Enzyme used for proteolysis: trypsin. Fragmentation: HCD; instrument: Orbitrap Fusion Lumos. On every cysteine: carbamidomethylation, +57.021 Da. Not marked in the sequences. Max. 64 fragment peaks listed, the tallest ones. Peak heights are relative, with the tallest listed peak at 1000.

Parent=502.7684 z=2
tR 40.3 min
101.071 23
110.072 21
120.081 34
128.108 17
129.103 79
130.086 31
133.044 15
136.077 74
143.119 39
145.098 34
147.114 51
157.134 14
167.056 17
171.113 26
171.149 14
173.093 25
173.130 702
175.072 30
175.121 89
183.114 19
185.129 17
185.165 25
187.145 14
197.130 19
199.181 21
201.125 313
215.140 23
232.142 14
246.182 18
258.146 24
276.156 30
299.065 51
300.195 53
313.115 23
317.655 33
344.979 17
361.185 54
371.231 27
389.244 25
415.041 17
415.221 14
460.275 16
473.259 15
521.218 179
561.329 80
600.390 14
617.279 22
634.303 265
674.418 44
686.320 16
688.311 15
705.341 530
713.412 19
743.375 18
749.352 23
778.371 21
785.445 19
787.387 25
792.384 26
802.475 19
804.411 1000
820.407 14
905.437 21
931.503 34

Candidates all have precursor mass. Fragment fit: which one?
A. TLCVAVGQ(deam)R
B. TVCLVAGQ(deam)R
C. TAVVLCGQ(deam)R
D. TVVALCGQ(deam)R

Answer: D
Count the b and y ions that match: 3 for A, 4 for B, 7 for C and 10 for D.

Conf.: 0.98
Labelled peaks: 804.411 (y7), 173.130 (a2), 705.341 (y6), 201.125 (b2), 634.303 (y5), 521.218 (y4), 175.121 (y1), 361.185 (y3), 300.195 (b3), 143.119 (internal VA-28), 317.655 (y5^2), 371.231 (b4), 171.113 (internal VA), 787.387 (y7-17), 617.279 (y5-17), 183.114 (b2-18), 185.129 (internal AL), 133.044 (imm C(cam)), 688.311 (y6-17), 157.134 (internal AL-28)